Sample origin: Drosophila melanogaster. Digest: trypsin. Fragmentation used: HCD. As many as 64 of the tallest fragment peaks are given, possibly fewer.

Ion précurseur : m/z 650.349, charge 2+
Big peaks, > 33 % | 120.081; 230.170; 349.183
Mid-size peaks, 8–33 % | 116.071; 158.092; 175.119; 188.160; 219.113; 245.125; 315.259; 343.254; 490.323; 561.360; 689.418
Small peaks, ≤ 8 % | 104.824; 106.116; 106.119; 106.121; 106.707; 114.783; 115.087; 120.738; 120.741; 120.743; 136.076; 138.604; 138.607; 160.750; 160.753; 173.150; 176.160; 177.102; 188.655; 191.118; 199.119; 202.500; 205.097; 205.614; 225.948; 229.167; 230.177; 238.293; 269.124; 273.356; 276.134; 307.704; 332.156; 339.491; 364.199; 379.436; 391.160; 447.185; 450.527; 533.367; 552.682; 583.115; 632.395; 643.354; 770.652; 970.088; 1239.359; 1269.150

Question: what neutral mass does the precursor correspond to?
Using (m/z − 1.00728) × 2, the mass is 1298.683 Da.

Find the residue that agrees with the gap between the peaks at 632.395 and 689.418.
The gap equals 57.023 and corresponds to glycine (G), which has a residue mass of 57.021.

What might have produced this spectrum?
[TMT6plex]-IFAAGFDSSR
Posterior probability: 0.99

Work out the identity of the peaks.
ion	m/z
imm(F)	120.081
y1-17	158.092
y1	175.119
whole tag	230.170
y2-17	245.125
int AGF	276.134
a1	315.259
y3-17	332.156
b1	343.254
y3	349.183
int AGFD	391.160
y4-17	447.185
b2	490.323
a3	533.367
b3	561.360
b4	632.395
b5	689.418